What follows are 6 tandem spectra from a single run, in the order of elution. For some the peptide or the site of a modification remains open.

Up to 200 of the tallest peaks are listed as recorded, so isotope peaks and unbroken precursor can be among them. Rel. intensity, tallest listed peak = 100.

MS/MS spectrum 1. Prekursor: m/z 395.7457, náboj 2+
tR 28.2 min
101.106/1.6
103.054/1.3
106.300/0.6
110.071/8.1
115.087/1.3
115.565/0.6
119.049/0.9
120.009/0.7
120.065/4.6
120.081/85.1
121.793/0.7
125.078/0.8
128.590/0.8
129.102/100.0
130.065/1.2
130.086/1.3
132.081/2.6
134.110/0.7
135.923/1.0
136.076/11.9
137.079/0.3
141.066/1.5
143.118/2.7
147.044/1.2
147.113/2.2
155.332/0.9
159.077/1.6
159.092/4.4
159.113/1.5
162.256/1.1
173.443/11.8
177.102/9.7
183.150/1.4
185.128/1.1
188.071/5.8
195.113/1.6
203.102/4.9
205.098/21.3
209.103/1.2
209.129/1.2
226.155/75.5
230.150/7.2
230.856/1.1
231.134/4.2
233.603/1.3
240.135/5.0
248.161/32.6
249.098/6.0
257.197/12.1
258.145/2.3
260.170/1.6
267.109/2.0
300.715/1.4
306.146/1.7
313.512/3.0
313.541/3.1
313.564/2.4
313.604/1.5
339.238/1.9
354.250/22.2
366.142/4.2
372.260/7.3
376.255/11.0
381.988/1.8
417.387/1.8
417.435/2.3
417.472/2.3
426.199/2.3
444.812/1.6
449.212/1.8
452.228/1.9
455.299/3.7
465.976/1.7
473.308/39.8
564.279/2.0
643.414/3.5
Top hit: unassigned

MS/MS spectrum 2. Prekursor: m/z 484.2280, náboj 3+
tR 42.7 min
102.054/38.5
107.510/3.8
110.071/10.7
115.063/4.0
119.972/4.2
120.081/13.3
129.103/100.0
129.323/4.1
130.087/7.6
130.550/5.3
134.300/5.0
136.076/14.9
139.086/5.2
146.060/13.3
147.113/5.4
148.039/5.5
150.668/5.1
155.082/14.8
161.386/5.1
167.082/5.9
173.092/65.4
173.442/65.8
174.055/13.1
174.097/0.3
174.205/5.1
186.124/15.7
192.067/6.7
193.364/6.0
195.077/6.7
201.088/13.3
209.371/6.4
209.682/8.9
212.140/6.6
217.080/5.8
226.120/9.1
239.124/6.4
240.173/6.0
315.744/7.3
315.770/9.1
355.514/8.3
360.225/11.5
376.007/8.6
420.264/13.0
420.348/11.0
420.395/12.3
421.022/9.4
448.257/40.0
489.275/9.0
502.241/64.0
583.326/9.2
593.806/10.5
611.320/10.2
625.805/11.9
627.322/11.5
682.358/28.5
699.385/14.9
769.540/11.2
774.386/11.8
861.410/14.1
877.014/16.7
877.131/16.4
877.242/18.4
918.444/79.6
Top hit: unknown

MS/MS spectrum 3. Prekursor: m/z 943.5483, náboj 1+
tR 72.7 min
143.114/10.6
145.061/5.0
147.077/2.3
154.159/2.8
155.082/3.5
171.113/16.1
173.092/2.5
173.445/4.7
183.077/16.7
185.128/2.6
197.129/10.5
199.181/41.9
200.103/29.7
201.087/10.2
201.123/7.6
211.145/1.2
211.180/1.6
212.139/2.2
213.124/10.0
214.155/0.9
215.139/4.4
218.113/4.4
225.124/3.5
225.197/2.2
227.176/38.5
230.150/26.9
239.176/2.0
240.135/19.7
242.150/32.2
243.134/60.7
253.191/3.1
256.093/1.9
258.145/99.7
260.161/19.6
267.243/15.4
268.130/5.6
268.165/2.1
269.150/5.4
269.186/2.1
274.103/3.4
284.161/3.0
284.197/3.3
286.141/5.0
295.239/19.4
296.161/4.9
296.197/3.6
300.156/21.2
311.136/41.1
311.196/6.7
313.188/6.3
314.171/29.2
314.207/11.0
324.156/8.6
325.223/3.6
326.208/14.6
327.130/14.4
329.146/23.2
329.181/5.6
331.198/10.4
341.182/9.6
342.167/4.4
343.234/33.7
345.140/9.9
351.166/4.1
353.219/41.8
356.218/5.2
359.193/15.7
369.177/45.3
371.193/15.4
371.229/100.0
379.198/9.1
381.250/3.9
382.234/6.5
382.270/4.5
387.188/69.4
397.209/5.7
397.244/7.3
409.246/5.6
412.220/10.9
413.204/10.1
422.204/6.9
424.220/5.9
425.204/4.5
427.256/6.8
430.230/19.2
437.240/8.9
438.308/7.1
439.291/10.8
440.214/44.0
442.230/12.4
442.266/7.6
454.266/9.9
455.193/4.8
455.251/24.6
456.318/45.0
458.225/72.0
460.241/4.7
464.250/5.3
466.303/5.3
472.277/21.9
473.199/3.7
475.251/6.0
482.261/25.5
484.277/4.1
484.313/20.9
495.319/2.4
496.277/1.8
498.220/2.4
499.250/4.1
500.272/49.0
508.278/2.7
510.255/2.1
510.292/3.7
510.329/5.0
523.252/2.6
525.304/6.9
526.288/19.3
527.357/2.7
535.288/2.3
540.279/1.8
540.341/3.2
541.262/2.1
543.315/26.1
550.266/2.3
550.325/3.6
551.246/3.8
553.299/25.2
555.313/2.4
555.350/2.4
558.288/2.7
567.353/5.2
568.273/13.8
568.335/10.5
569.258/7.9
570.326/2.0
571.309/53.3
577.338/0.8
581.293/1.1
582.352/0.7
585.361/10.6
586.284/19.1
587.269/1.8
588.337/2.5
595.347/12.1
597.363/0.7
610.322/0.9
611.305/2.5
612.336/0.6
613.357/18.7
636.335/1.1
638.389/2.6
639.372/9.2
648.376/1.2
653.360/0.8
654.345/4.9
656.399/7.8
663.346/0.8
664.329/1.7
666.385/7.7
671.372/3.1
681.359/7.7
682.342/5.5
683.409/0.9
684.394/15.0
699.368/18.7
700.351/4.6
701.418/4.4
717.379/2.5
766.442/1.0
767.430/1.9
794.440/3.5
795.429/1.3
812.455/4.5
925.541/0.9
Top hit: LISGIEAQL
Match probability: 95%
Mods: none
Matched intensity: 42%
Peak annotations: y2 = 260.161; y3 = 331.198; y4 = 460.241; y7 = 717.379; b2 = 227.176; b3 = 314.207; b4 = 371.229; b5 = 484.313; b6 = 613.357; b7 = 684.394; b8 = 812.455; y2-18 = 242.150; y3-18 = 313.188; y4-18 = 442.230; y5-18 = 555.313; y6-18 = 612.336; y7-18 = 699.368; y7-17 = 700.351; b4-18 = 353.219; b5-18 = 466.303; b6-18 = 595.347; b7-18 = 666.385; b8-18 = 794.440; b8-17 = 795.429; a2 = 199.181; a4 = 343.234; a5 = 456.318; a6 = 585.361; a7 = 656.399; parent-18 = 925.541; internal ISG-18 = 240.135; internal ISG = 258.145; internal IEA-18 = 296.161; internal GIE = 300.156; internal EAQ-18 = 311.136; internal IEA = 314.171; internal EAQ = 329.146; internal GIEA = 371.193; internal SGIE = 387.188

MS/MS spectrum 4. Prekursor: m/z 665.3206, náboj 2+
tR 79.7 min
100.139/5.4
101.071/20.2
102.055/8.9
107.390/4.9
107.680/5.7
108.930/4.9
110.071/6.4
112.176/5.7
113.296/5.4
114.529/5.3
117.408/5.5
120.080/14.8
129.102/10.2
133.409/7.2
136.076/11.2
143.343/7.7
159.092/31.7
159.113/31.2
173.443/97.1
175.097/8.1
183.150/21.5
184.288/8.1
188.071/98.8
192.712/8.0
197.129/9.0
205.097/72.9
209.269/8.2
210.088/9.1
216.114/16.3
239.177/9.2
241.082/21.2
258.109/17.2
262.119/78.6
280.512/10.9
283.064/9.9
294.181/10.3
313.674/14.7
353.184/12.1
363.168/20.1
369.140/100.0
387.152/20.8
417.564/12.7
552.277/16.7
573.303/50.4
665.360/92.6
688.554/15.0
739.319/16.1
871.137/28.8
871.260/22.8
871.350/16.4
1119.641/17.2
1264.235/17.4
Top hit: EEQLQEPITGW
Match probability: 95%
Mods: none
Matched intensity: 36%
Peak annotations: y1 = 205.097; y2 = 262.119; y3 = 363.168; y5 = 573.303; b3 = 387.152; b2-18 = 241.082; b3-18 = 369.140; a1 = 102.055; immonium Q = 101.071; immonium W = 159.092

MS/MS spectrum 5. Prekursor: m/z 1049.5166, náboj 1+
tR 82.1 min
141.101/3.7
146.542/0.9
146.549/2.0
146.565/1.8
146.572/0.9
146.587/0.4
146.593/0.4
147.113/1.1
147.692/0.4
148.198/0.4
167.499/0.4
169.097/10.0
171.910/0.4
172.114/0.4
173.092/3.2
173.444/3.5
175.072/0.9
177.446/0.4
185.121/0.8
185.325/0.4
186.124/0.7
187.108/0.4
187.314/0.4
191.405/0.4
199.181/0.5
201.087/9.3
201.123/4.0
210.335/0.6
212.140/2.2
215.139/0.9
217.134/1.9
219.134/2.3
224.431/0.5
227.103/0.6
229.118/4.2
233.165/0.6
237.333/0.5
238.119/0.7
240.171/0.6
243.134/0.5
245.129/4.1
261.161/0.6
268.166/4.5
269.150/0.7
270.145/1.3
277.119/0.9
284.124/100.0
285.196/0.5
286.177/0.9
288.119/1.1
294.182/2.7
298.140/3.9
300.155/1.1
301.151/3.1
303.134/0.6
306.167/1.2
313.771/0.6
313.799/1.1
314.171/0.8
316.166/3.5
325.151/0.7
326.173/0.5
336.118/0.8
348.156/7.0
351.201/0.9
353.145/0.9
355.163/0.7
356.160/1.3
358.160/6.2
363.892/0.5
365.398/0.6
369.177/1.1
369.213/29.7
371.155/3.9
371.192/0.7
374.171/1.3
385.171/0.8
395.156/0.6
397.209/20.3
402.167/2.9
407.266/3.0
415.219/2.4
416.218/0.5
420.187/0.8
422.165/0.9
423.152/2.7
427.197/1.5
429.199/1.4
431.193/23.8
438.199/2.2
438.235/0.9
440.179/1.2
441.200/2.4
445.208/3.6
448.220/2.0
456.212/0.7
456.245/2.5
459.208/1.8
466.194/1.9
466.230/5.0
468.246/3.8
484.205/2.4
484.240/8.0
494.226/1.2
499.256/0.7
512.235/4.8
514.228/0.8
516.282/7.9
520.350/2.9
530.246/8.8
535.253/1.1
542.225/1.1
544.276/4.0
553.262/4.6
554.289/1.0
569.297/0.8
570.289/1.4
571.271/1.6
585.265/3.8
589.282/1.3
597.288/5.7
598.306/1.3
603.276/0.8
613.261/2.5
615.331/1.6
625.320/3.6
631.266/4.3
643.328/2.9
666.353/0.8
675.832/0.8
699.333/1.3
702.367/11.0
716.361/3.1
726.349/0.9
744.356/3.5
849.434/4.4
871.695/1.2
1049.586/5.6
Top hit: AEFPADISSI
Match probability: 90%
Mods: none
Matched intensity: 13%
Peak annotations: y2 = 219.134; y3 = 306.167; y7 = 702.367; y8 = 849.434; b2 = 201.087; b3 = 348.156; b4 = 445.208; b6 = 631.266; b7 = 744.356; y2-18 = 201.123; b6-18 = 613.261; b7-18 = 726.349; a2 = 173.092; a6 = 603.276; a7 = 716.361

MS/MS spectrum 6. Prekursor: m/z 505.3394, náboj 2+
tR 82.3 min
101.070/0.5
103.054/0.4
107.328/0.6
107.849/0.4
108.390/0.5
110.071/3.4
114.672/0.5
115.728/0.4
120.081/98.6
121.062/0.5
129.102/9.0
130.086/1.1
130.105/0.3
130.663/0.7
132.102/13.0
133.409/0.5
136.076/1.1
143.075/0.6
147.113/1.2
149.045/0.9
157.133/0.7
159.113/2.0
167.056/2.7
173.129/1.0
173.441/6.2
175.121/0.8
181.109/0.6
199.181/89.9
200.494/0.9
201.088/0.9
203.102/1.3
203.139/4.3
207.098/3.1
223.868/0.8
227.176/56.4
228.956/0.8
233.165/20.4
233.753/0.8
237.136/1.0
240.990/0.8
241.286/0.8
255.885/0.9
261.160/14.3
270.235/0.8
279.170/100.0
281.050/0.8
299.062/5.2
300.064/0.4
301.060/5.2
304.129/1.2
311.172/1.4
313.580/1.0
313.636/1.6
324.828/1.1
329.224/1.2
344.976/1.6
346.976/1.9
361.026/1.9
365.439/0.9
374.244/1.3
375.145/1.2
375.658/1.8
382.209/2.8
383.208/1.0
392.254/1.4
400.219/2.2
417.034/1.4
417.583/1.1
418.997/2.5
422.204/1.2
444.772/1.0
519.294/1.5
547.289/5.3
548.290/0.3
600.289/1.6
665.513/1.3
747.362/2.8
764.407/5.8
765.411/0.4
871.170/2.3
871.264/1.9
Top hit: no confident match

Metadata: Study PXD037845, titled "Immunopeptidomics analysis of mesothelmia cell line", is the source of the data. Species of origin: Homo sapiens. Was there a digestion step? No, the peptides were measured without protease treatment. The peptides were measured on Orbitrap Fusion.